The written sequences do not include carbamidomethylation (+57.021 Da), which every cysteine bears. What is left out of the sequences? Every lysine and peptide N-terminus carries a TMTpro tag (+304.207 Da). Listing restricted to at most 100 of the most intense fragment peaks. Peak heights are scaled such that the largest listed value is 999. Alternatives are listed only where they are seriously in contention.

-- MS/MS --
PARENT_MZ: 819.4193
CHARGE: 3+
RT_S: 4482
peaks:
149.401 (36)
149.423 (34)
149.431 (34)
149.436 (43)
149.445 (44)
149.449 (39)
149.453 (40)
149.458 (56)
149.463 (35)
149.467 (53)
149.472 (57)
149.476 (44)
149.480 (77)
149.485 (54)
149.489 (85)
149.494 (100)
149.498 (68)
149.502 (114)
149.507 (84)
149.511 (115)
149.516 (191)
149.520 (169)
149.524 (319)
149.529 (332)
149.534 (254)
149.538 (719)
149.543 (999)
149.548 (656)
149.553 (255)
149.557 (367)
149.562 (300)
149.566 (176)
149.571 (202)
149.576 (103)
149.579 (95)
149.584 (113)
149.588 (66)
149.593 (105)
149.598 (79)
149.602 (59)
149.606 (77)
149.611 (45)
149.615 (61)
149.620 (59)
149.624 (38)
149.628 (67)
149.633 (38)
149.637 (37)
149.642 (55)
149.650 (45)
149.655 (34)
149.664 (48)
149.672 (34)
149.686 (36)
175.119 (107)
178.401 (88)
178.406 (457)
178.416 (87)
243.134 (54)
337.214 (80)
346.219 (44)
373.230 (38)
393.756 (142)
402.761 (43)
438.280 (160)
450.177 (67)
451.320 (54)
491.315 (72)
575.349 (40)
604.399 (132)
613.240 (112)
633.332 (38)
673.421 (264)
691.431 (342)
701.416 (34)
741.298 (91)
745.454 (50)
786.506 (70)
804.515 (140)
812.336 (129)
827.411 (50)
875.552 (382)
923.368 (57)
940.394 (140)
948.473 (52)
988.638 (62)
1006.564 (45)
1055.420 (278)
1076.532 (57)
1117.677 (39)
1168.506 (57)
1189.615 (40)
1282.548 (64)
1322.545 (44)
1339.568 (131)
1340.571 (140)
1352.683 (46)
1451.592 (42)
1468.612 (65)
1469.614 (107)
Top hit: SVLSIALEGNIDQAQYCDR, 99%
Modifications: only the fixed ones | Formula: C98[13C]7H171N27[15N]2O36S | Matched intensity: 26% | Bonds covered: 16 of 18 | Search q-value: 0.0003 | Protein match: Ubiquitin carboxyl-terminal hydrolase 24 (USP24, Q9UPU5) | Species: Homo sapiens | Measured neutral mass: 2455.236 Da | Peptide ends: one end was not made by the enzyme | Residues whose order the peaks leave open: S1-V2, C17-D18
Annotation:
175.12 y1
450.18 y3
491.32 b2
604.40 b3
613.24 y4
673.42 b4-H2O
691.43 b4
741.30 y5
786.51 b5-H2O
804.52 b5
812.34 y6
875.55 b6
923.37 y7-NH3
940.39 y7
988.64 b7
1055.42 y8
1117.68 b8
1168.51 y9
1282.55 y10
1322.55 y11-NH3
1339.57 y11
1340.57 y11+i
1451.59 y12-NH3
1468.61 y12
1469.61 y12+i

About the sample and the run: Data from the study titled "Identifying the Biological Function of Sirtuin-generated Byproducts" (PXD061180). Taxonomy: Homo sapiens. The sample: strain: HCT116; material: cell lysate; extract: soluble fraction after 48-58 °C heat gradient; multiplexed treatments: water control, O-acetyl-ADP-ribose, ADP-ribose, nicotinamide, NAD, AMP (1 mM each). The digest was prepared with trypsin. The fragmentation method was HCD, and the measurements were made on Orbitrap Fusion Lumos.